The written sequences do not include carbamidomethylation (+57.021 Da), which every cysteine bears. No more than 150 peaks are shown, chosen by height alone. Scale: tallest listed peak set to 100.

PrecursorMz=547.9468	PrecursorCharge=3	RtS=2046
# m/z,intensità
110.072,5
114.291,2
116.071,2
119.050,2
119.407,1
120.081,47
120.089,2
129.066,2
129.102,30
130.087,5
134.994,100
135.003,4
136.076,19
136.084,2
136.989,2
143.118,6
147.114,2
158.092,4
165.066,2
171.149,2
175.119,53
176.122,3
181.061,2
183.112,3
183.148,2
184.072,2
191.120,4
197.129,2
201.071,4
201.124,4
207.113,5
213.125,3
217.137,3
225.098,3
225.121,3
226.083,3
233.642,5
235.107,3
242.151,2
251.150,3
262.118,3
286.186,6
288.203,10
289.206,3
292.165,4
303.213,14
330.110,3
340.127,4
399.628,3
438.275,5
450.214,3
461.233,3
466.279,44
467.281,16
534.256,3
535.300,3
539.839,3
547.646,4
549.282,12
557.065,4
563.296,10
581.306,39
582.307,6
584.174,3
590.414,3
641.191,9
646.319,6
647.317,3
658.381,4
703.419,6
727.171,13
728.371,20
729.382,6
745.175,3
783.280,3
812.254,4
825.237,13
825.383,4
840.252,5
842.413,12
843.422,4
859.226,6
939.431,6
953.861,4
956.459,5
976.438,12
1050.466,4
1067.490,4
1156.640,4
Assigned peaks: 110.072 imm H | 120.081 imm F | 136.076 imm Y | 158.092 y1-NH3+ | 175.119 y1+ | 176.122 y1+ M+1 | 233.642 y3++ | 242.151 internal IQ | 251.150 internal HL | 262.118 internal NF | 286.186 y2-NH3+ | 292.165 internal YK | 303.213 y2+ | 466.279 y3+ | 467.281 y3+ M+1 | 563.296 y4-H2O+ | 581.306 y4+ | 582.307 y4+ M+1 | 728.371 y5+ | 825.383 y6-NH3+ | 842.413 y6+ | 843.422 y6+ M+1 | 939.431 y7-NH3+ | 956.459 y7+ | 1067.490 y8-NH3+
Peptide candidates:
1. HHLGIQNNFDYKR, probability 0.95
PTMs: none; Chemical formula: C73H108N24O20; Explained intensity: 47%; Bond coverage: 7 of 12; Source protein: Deoxynucleoside triphosphate triphosphohydrolase SAMHD1 (SAMHD1, Q9Y3Z3); Taxon: Homo sapiens

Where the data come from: Taxonomy: Homo sapiens. Fragmentation: HCD.